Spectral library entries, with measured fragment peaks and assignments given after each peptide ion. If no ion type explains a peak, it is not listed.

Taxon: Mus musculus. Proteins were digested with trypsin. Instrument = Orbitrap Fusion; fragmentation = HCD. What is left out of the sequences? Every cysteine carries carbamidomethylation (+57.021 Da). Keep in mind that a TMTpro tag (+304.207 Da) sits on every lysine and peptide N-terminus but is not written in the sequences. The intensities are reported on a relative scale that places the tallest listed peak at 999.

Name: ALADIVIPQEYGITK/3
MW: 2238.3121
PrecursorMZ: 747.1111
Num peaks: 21
101.071 84 imm. Q
136.076 236 imm. Y
226.119 393 internal-PQ
305.216 138 cleaved tag
339.205 71 internal-IPQ
355.162 340 internal-PQE
376.254 153 b1
451.322 691 y1
489.337 89 b2
552.370 564 y2
560.374 158 b3
620.356 67 y8^2+
665.451 84 y3
675.402 999 b4
722.475 345 y4
788.486 820 b5
885.539 222 y5
887.554 936 b6
1000.638 382 b7
1014.580 165 y6
1239.696 261 y8
Estimated probability: 99%